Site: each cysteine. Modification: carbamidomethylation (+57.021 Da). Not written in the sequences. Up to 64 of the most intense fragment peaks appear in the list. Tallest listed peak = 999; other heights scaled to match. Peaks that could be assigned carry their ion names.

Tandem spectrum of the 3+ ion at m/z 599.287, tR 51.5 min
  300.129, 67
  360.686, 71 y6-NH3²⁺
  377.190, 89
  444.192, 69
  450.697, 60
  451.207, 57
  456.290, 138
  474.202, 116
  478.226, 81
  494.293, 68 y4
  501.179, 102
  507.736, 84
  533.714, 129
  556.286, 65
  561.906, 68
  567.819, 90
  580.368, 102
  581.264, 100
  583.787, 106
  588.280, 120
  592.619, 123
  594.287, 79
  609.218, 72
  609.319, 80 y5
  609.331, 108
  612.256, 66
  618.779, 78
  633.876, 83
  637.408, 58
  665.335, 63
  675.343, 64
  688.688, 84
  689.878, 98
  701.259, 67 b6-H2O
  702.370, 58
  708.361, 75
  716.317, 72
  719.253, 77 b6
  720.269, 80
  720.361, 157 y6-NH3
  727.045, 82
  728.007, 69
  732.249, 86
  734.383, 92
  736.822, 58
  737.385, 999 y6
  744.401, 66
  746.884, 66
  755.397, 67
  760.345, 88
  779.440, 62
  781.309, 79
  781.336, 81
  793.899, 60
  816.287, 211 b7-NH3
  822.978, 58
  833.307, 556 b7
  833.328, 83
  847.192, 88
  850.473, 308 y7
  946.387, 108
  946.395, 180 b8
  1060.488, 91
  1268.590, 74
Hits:
1. KACEDDNLIQDLFSK	0.90
PTMs: only the fixed ones
Formula: C76H122N20O28S
Calculated monoisotopic mass: 1794.8458 Da
Bonds covered: 6 of 14
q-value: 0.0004
Organism: Chryseobacterium nematophagum
Observed mass: 1794.839 Da
Residues whose order the peaks leave open: K1-D6, L12-K15

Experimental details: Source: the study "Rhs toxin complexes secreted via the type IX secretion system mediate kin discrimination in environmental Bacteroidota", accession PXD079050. The sample was taken from Chryseobacterium nematophagum. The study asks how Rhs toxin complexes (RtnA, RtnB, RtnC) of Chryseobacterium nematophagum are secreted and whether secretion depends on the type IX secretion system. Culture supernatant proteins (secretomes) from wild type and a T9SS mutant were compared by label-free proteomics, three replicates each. Recorded for this sample: material: culture supernatant (secreted proteins); time: overnight culture; extract: TCA precipitation. Proteolytic enzyme: trypsin. Recorded on timsTOF HT.